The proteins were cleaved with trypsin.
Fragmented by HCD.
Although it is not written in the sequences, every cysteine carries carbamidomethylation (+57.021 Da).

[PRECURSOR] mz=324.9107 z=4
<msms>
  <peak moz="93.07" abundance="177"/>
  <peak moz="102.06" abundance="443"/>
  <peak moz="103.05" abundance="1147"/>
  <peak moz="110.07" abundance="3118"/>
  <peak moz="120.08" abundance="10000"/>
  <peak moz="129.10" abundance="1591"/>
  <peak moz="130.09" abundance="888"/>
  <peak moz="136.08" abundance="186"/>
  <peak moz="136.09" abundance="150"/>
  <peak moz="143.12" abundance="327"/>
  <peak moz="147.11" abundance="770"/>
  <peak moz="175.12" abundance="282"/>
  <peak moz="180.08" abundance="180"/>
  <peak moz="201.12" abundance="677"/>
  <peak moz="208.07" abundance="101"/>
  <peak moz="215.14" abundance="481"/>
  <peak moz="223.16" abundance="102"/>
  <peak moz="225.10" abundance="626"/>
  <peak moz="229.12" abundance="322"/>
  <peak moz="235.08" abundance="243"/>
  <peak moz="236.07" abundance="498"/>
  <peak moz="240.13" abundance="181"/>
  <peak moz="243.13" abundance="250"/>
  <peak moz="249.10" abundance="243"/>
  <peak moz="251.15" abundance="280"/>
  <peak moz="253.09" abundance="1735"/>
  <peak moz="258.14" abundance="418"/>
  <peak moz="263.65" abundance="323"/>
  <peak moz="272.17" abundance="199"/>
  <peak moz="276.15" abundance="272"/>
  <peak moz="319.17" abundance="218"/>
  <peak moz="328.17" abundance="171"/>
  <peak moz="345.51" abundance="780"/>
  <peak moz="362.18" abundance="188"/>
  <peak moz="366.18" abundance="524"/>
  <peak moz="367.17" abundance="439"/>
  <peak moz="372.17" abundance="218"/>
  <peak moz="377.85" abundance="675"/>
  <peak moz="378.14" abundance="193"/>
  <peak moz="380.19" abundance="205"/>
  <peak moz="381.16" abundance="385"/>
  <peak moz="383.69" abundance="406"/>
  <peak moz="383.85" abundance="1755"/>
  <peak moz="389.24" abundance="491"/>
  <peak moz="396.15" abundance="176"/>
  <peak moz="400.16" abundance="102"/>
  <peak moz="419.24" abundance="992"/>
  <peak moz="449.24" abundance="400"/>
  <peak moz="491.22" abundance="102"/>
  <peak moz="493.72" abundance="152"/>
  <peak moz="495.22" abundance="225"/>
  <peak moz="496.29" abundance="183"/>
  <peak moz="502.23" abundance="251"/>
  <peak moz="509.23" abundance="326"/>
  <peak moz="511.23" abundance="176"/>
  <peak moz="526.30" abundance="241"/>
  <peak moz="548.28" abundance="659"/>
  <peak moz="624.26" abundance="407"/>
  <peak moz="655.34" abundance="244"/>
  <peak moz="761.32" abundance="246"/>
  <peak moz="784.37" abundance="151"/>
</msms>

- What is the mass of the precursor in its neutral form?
  Using (m/z − 1.00728) × 4, the mass is 1295.614 Da.

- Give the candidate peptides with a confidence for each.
  FDHLEEHLEK (0.99)

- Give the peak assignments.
  102.06: immonium E, 110.07: immonium H, 120.08: immonium F, 129.10: y1-H2O, 130.09: y1-NH3, 147.11: y1, 215.14: internal-LE-CO, 223.16: internal-HL-CO, 225.10: internal-DH-CO, 243.13: internal-LE, 251.15: internal-HL, 253.09: internal-DH, 258.14: y2-H2O, 263.65: y4++, 276.15: y2, 319.17: y5-H2O++, 328.17: y5++, 345.51: y8+++, 362.18: internal-HLE-H2O, 366.18: internal-DHL, 372.17: internal-LEE, 378.14: internal-EEH-H2O, 380.19: internal-HLE, 383.69: y6-H2O++, 383.85: y9+++, 389.24: y3, 396.15: internal-EEH, 400.16: b3, 449.24: y7++, 495.22: internal-DHLE, 509.23: internal-HLEE, 526.30: y4, 655.34: y5

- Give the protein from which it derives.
  Mediator of RNA polymerase II transcription subunit 10 (MED10, Q9BTT4), residues 5 to 14.

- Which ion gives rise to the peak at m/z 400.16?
  m/z 400.16 is assigned as b3, that is, the first 3 residues (FDH), charge 1+.